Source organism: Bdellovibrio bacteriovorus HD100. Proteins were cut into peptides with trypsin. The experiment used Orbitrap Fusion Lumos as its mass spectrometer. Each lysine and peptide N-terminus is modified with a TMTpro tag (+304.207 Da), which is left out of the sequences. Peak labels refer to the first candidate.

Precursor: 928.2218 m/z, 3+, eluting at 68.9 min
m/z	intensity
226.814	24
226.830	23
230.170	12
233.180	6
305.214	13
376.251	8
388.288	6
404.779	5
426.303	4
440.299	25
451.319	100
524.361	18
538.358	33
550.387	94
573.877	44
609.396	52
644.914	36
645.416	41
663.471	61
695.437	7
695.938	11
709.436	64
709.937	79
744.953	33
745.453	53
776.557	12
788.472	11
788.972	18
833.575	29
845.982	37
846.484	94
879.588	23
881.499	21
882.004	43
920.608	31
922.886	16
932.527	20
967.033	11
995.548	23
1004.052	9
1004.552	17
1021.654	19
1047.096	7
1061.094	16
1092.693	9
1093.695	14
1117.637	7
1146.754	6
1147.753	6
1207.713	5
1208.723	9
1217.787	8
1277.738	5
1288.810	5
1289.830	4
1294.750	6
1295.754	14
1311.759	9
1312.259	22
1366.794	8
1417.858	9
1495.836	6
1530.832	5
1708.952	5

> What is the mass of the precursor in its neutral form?
The value is 2781.644 Da, the product of (m/z − 1.00728) and 3.

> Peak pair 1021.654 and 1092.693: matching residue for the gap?
The peaks are 71.039 apart, matching alanine (A) with residue mass 71.037.

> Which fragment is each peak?
451.319 = y1; 550.387 = y2; 709.937 = b9^2+i; 709.436 = b9^2; 663.471 = y3; 745.453 = b10^2+i; 609.396 = b7^2; 573.877 = b6^2; 882.004 = b13^2+i; 645.416 = b8^2+i; 845.982 = b12^2; 644.914 = b8^2; 744.953 = b10^2; 538.358 = b5^2; 920.608 = y6; 833.575 = y5; 440.299 = b3^2; 995.548 = b16-17^2; 879.588 = b3; 881.499 = b13^2; 1021.654 = y7; 788.972 = b11^2+i; 1004.552 = b16^2+i; 305.214 = whole tag; 776.557 = y4; 967.033 = b15-17^2; 788.472 = b11^2; 1417.858 = b9; 1092.693 = y8; 1004.052 = b16^2; 1217.787 = b7; 376.251 = b1; 1147.753 = b6+i; 1294.750 = y10; 1146.754 = b6; 1207.713 = y9; 404.779 = b2^2; 1288.810 = b8

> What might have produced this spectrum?
* AKAPVAAAEASDATSGLIVK	99%

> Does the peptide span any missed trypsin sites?
1 (after K2).